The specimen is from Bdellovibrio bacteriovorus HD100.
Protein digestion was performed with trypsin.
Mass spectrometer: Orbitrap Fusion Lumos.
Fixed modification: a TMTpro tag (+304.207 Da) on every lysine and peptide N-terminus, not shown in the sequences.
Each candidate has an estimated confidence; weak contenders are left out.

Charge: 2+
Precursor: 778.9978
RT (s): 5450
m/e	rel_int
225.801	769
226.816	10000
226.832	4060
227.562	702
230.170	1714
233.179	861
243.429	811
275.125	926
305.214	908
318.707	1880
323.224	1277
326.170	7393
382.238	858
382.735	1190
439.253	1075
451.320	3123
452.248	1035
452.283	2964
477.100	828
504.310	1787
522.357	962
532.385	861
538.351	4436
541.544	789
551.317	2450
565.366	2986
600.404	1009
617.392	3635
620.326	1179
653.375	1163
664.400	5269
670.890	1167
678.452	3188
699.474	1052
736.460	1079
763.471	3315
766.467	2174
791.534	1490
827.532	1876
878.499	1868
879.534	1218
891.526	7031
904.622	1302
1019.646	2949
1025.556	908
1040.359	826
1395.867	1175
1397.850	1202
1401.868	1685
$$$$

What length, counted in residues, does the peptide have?
8 residues in total.

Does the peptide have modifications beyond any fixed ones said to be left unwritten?
No, none.

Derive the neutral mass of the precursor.
1555.981 Da, found by subtracting 1.00728 from the m/z and multiplying the difference by 2.

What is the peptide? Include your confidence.
FLILLDSK
Conf.: secure, 99%

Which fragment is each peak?
305.214 = whole tag; 451.320 = y1; 452.283 = b1; 538.351 = y2; 565.366 = b2; 653.375 = y3; 678.452 = b3; 766.467 = y4; 791.534 = b4; 904.622 = b5; 1019.646 = b6